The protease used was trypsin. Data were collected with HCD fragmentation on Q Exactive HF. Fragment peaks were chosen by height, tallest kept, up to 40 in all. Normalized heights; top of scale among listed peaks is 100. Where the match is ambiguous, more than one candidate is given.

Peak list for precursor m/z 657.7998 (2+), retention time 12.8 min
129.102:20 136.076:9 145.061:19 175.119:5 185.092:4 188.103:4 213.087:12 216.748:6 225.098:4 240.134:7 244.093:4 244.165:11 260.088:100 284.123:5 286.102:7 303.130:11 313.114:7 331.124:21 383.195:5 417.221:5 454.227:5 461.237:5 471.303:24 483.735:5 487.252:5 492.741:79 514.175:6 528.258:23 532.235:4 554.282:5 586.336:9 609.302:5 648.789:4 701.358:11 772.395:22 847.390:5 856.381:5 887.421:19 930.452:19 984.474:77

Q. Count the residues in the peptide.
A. Length: 13 residues.

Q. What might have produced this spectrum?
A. SGDAPDADDARPK
Estimated confidence: 99%
Not ruled out: none

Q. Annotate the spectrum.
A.
129.10: y1-18
145.06: b2
185.09: internal PD-28
213.09: internal PD
244.09: internal GDA
244.17: y2
260.09: b3
284.12: internal DAP
303.13: a4
313.11: b4-18
331.12: b4
471.30: y4
483.74: y9-18^2
492.74: y9^2
514.18: internal PDADD
528.26: y10^2
586.34: y5
648.79: p-18^2
701.36: y6
772.40: y7
887.42: y8
984.47: y9

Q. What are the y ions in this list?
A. y2, y4, y5, y6, y7, y8, y9 and y10.

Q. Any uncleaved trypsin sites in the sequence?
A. No.

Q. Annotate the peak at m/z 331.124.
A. The peak at m/z 331.124 is b4: the first 4 residues (SGDA), charge 1+.

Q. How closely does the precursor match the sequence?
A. The calculated value is m/z 657.7997, and the resulting error is +0.2 ppm.